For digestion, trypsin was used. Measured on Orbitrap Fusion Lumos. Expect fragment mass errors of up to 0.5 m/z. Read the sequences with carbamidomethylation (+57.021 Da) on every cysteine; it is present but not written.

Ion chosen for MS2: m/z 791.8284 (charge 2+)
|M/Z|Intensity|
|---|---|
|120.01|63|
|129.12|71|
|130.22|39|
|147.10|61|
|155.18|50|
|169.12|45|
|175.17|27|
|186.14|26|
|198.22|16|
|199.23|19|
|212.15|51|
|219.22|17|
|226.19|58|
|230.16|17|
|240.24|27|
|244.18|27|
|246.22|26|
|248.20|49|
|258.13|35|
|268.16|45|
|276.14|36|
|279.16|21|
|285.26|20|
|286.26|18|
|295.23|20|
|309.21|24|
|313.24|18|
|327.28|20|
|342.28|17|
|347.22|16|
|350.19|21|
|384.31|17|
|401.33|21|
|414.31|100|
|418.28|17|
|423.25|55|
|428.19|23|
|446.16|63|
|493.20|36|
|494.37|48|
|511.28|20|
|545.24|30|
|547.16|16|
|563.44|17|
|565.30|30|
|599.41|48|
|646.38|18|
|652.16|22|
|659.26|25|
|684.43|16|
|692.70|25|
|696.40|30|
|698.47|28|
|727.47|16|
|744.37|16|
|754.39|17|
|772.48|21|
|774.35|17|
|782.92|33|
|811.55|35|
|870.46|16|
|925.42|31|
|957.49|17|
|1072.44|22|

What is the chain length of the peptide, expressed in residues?
Its length is 14 residues.

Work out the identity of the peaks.
147.10 y1; 276.14 y2; 423.25 y3; 494.37 y4; 565.30 y5; 696.40 y6; 811.55 y7; 925.42 y8; 1072.44 y9; 199.23 b2; 511.28 b5; 129.12 y1-H2O; 279.16 b3-NH3; 493.20 b5-H2O; 754.39 b7-H2O; 268.16 a3; 782.92 precursor-H2O++; 120.01 immonium F

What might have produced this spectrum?
- (-17.03)-QSPNTM(+15.99)NDMAAFEK (confidence 0.98)

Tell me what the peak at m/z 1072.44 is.
m/z 1072.44 represents y9, namely the last 9 residues (MNDMAAFEK), charge 1+.

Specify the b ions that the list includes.
b2 and b5.